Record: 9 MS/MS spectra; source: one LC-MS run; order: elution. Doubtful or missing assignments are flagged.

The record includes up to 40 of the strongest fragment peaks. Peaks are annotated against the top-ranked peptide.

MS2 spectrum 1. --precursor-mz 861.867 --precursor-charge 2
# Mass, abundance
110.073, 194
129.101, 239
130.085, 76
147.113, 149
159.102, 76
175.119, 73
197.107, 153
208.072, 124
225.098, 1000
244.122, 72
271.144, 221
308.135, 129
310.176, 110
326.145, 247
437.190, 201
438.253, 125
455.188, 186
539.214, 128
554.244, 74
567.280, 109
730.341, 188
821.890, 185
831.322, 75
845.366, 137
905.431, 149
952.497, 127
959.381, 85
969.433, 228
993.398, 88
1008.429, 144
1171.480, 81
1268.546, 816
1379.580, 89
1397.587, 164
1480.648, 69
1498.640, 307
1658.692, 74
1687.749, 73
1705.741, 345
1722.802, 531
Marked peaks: no assignments
Proposed peptide: no confident match
Precursor neutral mass: 1721.719 Da

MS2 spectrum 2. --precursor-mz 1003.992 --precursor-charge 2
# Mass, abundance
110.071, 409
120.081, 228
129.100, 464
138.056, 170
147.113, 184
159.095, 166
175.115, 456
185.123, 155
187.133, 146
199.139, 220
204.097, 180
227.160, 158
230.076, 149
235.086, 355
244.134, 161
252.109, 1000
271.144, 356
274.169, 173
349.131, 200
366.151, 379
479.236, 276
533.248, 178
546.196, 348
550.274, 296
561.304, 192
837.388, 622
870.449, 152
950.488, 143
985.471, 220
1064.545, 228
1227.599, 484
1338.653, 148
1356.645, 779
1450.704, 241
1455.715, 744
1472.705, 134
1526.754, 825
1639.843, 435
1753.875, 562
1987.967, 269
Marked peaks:
561.304	y5
950.488	y8 +IFE
1064.545	y9 +N
1227.599	y10 +Y
1356.645	y11 +E
1455.715	y12 +V
1526.754	y13 +A
1639.843	y14 +L
1753.875	y15 +N
252.109	b2 +NH
366.151	b3 +N
479.236	b4 +L
550.274	b5 +A
235.086	b2-NH3
349.131	b3-NH3
533.248	b5-NH3
110.071	H immonium
120.081	F immonium
Proposed peptide: NHNLAVEYNIFEGTEVR at M+2
Probability: 99%
Next best: nothing close
Formula: C88H133N25O29; Calculated monoisotopic mass: 2003.9701 Da; Precursor neutral mass: 2005.969 Da (M+2 peak); Order taken from the database: N1-H2, I10-E12, G13-R17

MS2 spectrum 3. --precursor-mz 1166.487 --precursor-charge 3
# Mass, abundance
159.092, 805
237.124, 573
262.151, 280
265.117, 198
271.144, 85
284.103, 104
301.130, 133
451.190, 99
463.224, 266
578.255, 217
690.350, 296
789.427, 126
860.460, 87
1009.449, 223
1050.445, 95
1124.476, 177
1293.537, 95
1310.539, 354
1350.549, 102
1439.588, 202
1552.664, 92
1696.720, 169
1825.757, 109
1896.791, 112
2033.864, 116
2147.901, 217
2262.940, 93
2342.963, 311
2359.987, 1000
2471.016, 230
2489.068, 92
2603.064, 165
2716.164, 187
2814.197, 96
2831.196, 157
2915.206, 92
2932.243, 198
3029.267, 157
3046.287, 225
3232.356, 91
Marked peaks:
262.151	y2 +SR
463.224	y4 +SN
690.350	y6 +LN
789.427	y7 +V
860.460	y8 +A
1009.449	y9 +C[Methylthio]
1124.476	y10 +D
1310.539	y12 +GE
1439.588	y13 +E
1552.664	y14 +L
1696.720	y16 +GS
1825.757	y17 +E
1896.791	y18 +A
2033.864	y19 +H
2147.901	y20 +N
2262.940	y21 +N[Deamidated]
2359.987	y22 +P
2489.068	y23 +E
2603.064	y24 +N
2716.164	y25 +L
2831.196	y26 +D
2932.243	y27 +T
265.117	b2 +TY
451.190	b3 +W
1350.549	b11
1293.537	y12-NH3
2342.963	y22-NH3
2814.197	y26-NH3
2915.206	y27-NH3
3029.267	y28-H2O
2471.016	b22-H2O
237.124	a2
159.092	W immonium
Proposed peptide: TYWN[Deamidated]TDLNEPN[Deamidated]NHAEGSLEGEDC[Methylthio]AVLNSNSR
Probability: 50%
Next best: TYWNTDLNEPN[Deamidated]NHAEGSLEGEDC[Methylthio]AVLNSNSR at M+1 (confidence 15%); TYWNTDLN[Deamidated]EPN[Deamidated]NHAEGSLEGEDC[Methylthio]AVLNSNSR (confidence 10%); TYWN[Deamidated]TDLNEPNN[Deamidated]HAEGSLEGEDC[Methylthio]AVLNSNSR (confidence 10%)
Precursor neutral mass: 3496.439 Da

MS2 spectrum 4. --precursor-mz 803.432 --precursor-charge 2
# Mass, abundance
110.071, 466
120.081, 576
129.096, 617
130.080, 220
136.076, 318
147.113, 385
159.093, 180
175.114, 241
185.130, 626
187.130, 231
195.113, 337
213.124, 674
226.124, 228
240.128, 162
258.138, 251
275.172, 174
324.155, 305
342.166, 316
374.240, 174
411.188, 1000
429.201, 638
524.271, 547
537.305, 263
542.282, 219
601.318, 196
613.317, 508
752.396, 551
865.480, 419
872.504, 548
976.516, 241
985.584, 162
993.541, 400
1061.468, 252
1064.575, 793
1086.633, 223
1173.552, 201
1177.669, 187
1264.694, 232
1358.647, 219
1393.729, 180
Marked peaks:
147.113	y1 +K
275.172	y2 +Q
374.240	y3 +V
537.305	y4 +Y
752.396	y6 +SQ
865.480	y7 +L
993.541	y8 +Q
1064.575	y9 +A
1177.669	y10 +L
1264.694	y11 +S
1393.729	y12 +E
213.124	b2 +[Delta:H(2)C(2)]-VS
342.166	b3 +E
429.201	b4 +S
542.282	b5 +L
613.317	b6 +A
976.516	y8-NH3
195.113	b2-H2O
324.155	b3-H2O
411.188	b4-H2O
524.271	b5-H2O
185.130	a2
136.076	Y immonium
Proposed peptide: [Delta:H(2)C(2)]-VSESLAQLSQYVQK
Probability: 90%
Next best: nothing close
Calculated monoisotopic mass: 1604.8410 Da; Precursor neutral mass: 1604.849 Da; Order taken from the database: V1-S2, S9-Q10

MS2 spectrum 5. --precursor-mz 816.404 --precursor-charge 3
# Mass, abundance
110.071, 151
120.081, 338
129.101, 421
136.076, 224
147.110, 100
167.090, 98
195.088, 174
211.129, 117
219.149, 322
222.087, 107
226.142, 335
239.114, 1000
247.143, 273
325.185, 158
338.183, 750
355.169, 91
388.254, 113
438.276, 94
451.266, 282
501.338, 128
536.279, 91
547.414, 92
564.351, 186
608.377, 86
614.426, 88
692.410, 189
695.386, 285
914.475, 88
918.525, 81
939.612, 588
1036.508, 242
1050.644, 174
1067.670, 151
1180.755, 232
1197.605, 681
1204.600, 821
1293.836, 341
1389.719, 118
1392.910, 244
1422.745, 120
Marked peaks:
695.386	y5
1036.508	y8 +PED
1204.600	y10 +PA
1389.719	y12 +GK
247.143	b2 +VF
219.149	a2
120.081	F immonium
136.076	Y immonium
Proposed peptide: VFLYEDQYGKPAPEDYPLFR
Probability: 90%
Next best: nothing close
Formula: C117H163N25O33; Calculated monoisotopic mass: 2446.1845 Da; Precursor neutral mass: 2446.190 Da; Cleavage: one end was not made by the enzyme; Order taken from the database: V1-F2, L3-Y8, G9-K10, P11-A12, P13-D15, Y16-R20

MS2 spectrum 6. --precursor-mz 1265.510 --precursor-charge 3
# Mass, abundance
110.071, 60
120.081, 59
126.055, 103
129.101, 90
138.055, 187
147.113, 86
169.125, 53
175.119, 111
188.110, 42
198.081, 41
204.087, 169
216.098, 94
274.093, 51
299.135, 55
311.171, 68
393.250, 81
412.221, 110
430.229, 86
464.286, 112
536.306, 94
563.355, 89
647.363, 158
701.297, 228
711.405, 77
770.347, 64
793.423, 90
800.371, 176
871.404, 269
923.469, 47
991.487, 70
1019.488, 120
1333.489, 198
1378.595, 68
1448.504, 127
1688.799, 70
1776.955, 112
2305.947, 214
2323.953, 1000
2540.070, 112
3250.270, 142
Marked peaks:
175.119	y1 +R
1333.489	y10
1448.504	y11 +D
2323.953	y19
430.229	b4
2305.947	y19-H2O
311.171	b3-H2O
412.221	b4-H2O
871.404	b8-NH3
216.098	TN internal
110.071	H immonium
Proposed peptide: LTNTIDETC[Methylthio]SETDPATINEHIDHC[Methylthio]C[Methylthio]KESYSER at M+2
Probability: 60%
Next best: nothing close
Precursor neutral mass: 3793.508 Da (M+2 peak)

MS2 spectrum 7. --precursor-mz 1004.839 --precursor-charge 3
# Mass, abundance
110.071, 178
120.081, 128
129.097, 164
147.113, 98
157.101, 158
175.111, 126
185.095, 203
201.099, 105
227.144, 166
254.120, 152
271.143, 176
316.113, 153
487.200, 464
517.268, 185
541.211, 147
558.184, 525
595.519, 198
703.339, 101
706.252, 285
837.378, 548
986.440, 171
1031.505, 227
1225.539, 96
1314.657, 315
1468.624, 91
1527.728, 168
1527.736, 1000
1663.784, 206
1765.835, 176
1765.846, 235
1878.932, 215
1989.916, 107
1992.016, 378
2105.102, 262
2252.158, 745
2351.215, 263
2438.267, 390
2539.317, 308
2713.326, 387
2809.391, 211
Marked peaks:
703.339	y6
1031.505	y9 +SLQ
1527.736	y14
1765.846	y16 +TH
1878.932	y17 +I
1992.016	y18 +L
2105.102	y19 +I
2252.158	y20 +F
2351.215	y21 +V
2438.267	y22 +S
2539.317	y23 +T
110.071	H immonium
120.081	F immonium
Proposed peptide: EAPSSTSVFILITHPDGQVSLQSEPSQR at M+2
Probability: 90%
Next best: nothing close
Formula: C130H208N36O46; Calculated monoisotopic mass: 3009.5043 Da; Precursor neutral mass: 3011.495 Da (M+2 peak); Order taken from the database: E1-S5, T13-H14, P15-V19, S20-Q22, S23-R28

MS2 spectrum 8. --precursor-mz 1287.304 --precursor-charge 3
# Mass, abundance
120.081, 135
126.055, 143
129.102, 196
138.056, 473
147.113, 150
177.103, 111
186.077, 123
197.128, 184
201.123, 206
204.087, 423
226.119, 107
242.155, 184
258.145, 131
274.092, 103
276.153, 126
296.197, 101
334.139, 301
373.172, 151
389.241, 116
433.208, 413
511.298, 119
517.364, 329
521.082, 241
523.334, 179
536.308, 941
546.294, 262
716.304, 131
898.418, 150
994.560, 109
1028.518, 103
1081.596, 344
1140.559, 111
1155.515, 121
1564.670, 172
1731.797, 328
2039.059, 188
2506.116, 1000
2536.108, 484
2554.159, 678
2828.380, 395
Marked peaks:
147.113	y1 +K
511.298	y4 +LNH
994.560	y9
1081.596	y10 +S
2828.380	y28
201.123	b2 +TV
258.145	b3 +G
373.172	b4 +D
716.304	b7 +IDD
129.102	y1-H2O
898.418	b9-H2O
Proposed peptide: TVGDIDDSLIGGNASAELQEEGTDTSTVSGVDIVLNHK at M+3
Probability: 55%
Next best: nothing close
Precursor neutral mass: 3858.890 Da (M+3 peak)

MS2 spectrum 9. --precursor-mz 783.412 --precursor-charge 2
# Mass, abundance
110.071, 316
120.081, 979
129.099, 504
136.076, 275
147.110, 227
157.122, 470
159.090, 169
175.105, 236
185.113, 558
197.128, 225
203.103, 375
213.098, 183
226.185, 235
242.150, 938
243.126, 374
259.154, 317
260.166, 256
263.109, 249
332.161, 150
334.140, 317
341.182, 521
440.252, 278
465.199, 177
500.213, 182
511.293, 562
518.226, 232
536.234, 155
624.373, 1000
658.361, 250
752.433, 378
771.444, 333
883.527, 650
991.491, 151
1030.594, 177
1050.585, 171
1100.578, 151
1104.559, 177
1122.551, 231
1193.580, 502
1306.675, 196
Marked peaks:
883.527	y8
1030.594	y9 +F
203.103	b2 +TT
465.199	b4 +FD
536.234	b5 +A
1122.551	b10
1193.580	b11 +A
1306.675	b12 +I
242.150	y2-H2O
332.161	b3-H2O
518.226	b5-H2O
175.105	a2
334.140	FDA internal
341.182	PDK internal
440.252	PDKV internal
624.373	PDKVAI internal
120.081	F immonium
Proposed peptide: TTFDAFPDKVAIQL
Probability: 99%
Next best: nothing close
Formula: C73H112N16O22; Calculated monoisotopic mass: 1564.8137 Da; Precursor neutral mass: 1564.809 Da; Cleavage: one end was not made by the enzyme; Order taken from the database: F3-D4, P7-V10, Q13-L14

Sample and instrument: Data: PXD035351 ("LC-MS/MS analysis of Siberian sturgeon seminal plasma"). Organism(s): Acipenser baerii. Seminal plasma by double centrifugation, 3 kDa concentration; TCEP reduction, MMTS alkylation, trypsin digestion, HLB desalting; Evosep One with C18 column, Orbitrap Exploris 480 DDA HCD, four MS1 ranges (350-600, 600-800, 800-1400, 350-1400 m/z). Experimental condition: material: seminal plasma; treatment: LH-RH injection. Proteins were digested with trypsin. Instrument = Orbitrap Exploris 480.